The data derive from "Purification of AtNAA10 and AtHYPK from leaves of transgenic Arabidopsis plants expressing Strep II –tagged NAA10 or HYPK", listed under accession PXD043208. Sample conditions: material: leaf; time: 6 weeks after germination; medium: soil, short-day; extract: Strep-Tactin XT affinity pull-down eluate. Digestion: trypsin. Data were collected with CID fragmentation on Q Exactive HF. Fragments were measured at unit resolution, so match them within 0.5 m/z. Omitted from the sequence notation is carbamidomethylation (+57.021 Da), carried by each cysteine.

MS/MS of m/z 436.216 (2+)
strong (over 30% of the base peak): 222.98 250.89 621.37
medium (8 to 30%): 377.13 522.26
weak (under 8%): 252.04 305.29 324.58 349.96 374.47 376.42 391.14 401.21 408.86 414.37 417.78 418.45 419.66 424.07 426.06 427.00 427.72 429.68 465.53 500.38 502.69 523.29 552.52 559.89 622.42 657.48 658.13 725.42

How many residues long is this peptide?
Length: 7 residues.

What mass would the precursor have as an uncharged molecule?
870.417 Da [(m/z − 1.00728) × 2].

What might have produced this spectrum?
SYVDM(+15.99)LK, 95%

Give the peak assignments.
{"a2": 222.98, "b2": 250.89, "b3": 349.96, "y4": 522.26, "y4 M+1": 523.29, "y5": 621.37, "y5 M+1": 622.42, "b6": 725.42}

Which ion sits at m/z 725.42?
m/z 725.42 corresponds to b6, i.e. the first 6 residues (SYVDML), charge 1+.

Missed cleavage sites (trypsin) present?
No site was missed.